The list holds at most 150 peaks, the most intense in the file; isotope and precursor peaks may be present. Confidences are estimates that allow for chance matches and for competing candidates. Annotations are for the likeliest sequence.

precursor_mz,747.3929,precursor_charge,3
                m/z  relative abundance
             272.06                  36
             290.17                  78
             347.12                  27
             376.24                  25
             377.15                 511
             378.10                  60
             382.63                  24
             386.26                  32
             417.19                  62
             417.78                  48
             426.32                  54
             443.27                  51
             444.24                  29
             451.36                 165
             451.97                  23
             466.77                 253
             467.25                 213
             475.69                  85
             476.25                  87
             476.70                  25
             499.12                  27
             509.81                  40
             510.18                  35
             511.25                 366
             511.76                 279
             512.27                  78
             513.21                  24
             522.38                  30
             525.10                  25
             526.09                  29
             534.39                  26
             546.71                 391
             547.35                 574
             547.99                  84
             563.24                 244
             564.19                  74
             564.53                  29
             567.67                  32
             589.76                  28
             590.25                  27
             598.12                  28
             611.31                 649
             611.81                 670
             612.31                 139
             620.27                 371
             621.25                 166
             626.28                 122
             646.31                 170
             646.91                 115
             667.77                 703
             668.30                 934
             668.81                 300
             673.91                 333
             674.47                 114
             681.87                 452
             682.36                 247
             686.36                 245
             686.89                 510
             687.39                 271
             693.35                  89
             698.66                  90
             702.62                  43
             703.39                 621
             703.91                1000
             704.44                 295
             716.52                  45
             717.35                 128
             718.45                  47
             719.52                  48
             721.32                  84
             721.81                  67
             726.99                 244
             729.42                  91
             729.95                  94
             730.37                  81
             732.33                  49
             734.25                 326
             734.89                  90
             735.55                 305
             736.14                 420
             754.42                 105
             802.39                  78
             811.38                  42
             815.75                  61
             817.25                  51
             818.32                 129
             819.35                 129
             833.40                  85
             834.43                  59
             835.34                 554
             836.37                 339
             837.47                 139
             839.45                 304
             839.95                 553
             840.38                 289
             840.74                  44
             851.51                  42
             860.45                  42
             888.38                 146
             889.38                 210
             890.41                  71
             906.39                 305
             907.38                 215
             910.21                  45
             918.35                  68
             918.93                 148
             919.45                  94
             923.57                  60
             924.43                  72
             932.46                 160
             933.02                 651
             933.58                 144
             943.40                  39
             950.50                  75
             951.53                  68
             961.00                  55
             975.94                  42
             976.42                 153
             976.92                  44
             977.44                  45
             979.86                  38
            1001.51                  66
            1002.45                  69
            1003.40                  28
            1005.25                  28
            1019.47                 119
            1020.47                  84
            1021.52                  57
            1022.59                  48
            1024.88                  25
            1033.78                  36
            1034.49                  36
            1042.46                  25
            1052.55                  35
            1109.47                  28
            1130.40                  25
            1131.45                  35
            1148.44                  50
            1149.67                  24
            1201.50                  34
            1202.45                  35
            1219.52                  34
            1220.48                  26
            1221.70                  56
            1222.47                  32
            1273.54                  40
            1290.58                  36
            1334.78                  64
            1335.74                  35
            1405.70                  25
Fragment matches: 290.17 [y2 +DR] | 377.15 [y3 +S] | 563.24 [y4 +W] | 620.27 [y5 +G] | 734.25 [y6 +N] | 835.34 [y7 +T] | 906.39 [y8 +A] | 1019.47 [y9 +L] | 1148.44 [y10 +E] | 1219.52 [y11 +A] | 1290.58 [y12 +A] | 376.24 [b1 +[+304.2071]-A] | 693.35 [b4 +AVF] | 851.51 [b6 +AS] | 950.50 [b7 +V] | 546.71 [b9++ +AA] | 1221.70 [b10 +E] | 611.81 [b10++] | 1334.78 [b11 +L] | 668.30 [b11++] | 1405.70 [b12 +A] | 703.39 [b12++] | 754.42 [b13++ +T] | 839.95 [b15++ +NG] | 717.35 [y6-NH3] | 818.32 [y7-NH3] | 889.38 [y8-NH3] | 686.36 [y13-H2O++] | 729.95 [y14-H2O++] | 833.40 [b6-H2O] | 888.38 [y8-H2O or y17-H2O++] | 932.46 [b16++ or b7-H2O] | 378.10 [y3 13C] | 564.19 [y4 13C] | 621.25 [y5 13C] | 718.45 [y6-NH3 13C] | 834.43 [b6-H2O 13C] | 836.37 [y7 13C] | 890.41 [y8-NH3 13C] | 907.38 [y8 13C] | 1020.47 [y9 13C] | 1220.48 [y11 13C] | 1335.74 [b11 13C]
Best hit: [+304.2071]-AAVFASVAAELATNGWSDR (0.99)
PTMs: a TMTpro tag on the N-terminus; Molecular formula: C93[13C]7H155N25[15N]2O31; Calculated monoisotopic mass: 2239.1558 Da; Cleavages seen: 14 of 18; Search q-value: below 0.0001; Protein's organism: Streptomyces formicae; Stretches of unproven order: A2-F4, A5-S6, D18-R19

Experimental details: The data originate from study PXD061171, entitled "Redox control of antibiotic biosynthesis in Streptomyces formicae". Sample source (organism): Streptomyces formicae. Conditions of this sample: material: whole-cell biomass; medium: SFM agar; time: 5 days growth. Digestion: trypsin. Tandem mass spectra were obtained on Orbitrap Eclipse by means of CID fragmentation. Expect fragment mass errors of up to 0.5 m/z.